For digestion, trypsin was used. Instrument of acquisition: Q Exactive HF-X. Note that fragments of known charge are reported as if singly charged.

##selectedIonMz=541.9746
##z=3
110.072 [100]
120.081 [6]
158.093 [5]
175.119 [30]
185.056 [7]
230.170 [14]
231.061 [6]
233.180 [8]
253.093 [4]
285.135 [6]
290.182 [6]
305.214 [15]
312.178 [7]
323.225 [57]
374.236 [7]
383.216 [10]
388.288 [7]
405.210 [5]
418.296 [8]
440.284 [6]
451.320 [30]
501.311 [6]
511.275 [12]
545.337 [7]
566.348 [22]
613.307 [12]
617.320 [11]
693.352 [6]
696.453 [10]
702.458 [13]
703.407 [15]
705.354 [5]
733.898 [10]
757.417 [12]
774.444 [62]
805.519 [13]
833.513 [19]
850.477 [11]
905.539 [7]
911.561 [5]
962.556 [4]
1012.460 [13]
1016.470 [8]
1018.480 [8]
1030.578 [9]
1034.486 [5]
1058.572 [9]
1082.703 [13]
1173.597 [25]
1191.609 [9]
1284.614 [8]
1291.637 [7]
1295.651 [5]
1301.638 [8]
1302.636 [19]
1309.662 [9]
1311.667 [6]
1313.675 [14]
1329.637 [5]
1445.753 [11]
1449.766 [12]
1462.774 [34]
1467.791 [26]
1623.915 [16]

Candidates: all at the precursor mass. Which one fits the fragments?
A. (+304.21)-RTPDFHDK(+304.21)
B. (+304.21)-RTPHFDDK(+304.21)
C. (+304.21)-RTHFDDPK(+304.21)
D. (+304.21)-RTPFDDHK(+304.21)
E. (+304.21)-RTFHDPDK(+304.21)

The answer is A. Matched ions (b and y): 7 for A, 4 for B, 2 for C, 3 for D and 4 for E.

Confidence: confident
Identified fragments: {"y1": 451.320, "y2": 566.348, "y3": 703.407, "y4": 850.477, "b4": 774.444, "b6": 1058.572, "b7": 1173.597, "b2-NH3": 545.337, "b4-NH3": 757.417, "a6": 1030.578, "p": 1623.915, "imm(H)": 110.072, "imm(F)": 120.081, "tag ion": 305.214}